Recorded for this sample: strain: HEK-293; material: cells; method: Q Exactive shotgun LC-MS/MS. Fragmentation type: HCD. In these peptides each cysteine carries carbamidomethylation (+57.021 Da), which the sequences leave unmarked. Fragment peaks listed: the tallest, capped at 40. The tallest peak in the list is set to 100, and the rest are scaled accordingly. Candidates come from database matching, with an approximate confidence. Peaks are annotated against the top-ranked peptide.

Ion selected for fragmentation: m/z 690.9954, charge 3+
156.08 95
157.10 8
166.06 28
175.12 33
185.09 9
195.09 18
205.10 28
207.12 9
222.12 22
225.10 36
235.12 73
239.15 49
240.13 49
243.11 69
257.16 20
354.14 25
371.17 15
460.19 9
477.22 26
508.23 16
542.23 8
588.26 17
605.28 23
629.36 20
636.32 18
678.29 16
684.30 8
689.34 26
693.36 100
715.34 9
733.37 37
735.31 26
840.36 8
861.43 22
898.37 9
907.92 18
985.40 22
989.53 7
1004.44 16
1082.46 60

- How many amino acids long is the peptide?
  19 residues.

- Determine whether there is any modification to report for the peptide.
  No.

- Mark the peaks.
  156.08 → y1 +H
243.11 → y2 +S
371.17 → y3 +Q
678.29 → y6 +SGY
735.31 → y7 +G
898.37 → y8 +Y
985.40 → y9 +S
1082.46 → y10 +P
907.92 → y17 2+
257.16 → b2 +KQ
733.37 → b7
861.43 → b8 +Q
989.53 → b9 +K
225.10 → y2-H2O
354.14 → y3-NH3
239.15 → b2-H2O
240.13 → b2-NH3
157.10 → internal PS-CO
185.09 → internal PS
195.09 → internal HG
207.12 → internal PH-CO
235.12 → internal PH
477.22 → internal PHGGQ

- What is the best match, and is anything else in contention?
  1. KQPHGGQQKPSYGSGYQSH, 99%

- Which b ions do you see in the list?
  b2, b7, b8 and b9.

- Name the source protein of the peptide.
  Interleukin enhancer-binding factor 3 (ILF3, Q12906), residues 734 to 752.